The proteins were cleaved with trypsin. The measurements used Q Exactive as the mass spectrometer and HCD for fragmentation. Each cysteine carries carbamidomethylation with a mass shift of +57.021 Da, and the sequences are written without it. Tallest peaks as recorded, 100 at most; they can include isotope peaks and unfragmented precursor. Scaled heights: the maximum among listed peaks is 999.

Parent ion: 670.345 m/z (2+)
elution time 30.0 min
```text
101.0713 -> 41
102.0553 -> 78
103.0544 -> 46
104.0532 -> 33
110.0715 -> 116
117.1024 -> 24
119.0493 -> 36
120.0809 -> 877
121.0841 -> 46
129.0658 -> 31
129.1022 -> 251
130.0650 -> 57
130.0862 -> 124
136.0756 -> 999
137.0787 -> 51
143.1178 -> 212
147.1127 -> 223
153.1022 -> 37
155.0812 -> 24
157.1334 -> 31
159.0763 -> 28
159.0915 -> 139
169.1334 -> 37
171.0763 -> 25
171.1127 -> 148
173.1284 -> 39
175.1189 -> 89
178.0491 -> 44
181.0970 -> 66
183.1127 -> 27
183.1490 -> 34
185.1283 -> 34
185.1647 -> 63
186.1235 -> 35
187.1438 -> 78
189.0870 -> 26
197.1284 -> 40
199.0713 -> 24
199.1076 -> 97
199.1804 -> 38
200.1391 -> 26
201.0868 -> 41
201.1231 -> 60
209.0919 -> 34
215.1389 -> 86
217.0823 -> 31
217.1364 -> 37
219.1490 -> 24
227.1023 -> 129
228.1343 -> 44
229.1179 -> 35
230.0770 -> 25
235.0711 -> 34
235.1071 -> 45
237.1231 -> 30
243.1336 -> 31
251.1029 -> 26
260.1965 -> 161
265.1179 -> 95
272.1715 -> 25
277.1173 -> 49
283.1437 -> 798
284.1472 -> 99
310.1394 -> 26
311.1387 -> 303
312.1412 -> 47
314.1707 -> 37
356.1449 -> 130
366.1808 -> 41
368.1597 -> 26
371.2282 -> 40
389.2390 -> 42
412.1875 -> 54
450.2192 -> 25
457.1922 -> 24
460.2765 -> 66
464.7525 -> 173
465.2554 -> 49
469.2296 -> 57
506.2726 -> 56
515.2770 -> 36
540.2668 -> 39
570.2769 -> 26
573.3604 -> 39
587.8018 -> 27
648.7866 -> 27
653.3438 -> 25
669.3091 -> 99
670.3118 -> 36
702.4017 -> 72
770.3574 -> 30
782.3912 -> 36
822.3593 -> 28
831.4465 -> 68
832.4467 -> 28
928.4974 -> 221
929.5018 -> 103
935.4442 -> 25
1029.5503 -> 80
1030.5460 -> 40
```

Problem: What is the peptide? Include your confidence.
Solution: FYTPEELAEIK [99%]

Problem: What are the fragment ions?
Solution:
102.0553 imm. E
120.0809 imm. F
121.0841 imm. F isotope
129.1022 y1-18
130.0862 y1-17
136.0756 imm. Y
137.0787 imm. Y isotope
147.1127 y1
157.1334 int(LA-28)
171.1127 int(TP-28)
181.0970 int(TP-18)
185.1283 int(LA)
199.1076 int(TP)
201.0868 int(AE)
209.0919 int(PE-18)
215.1389 int(EL-28)
227.1023 int(PE)
237.1231 int(YT-28)
243.1336 int(EL)
260.1965 y2
265.1179 int(YT)
283.1437 a2
284.1472 a2 isotope
311.1387 b2
312.1412 b2 isotope
314.1707 int(ELA)
356.1449 int(PEE)
371.2282 y3-18
389.2390 y3
412.1875 b3
457.1922 int(TPEE)
460.2765 y4
464.7525 y8(2+)
465.2554 y8(2+) isotope
469.2296 int(PEEL)
506.2726 y9-18(2+)
515.2770 y9(2+)
540.2668 int(PEELA)
573.3604 y5
587.8018 y10-18(2+)
669.3091 int(PEELAE)
670.3118 int(PEELAE) isotope
702.4017 y6
831.4465 y7
832.4467 y7 isotope
928.4974 y8
929.5018 y8 isotope
1029.5503 y9
1030.5460 y9 isotope

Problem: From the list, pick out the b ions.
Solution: b2 and b3.

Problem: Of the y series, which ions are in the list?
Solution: y1, y2, y3, y4, y5, y6, y7, y8 and y9.

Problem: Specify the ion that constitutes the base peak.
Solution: That's imm. Y at m/z 136.0756, in other words the immonium ion of tyrosine.

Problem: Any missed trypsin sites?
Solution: None.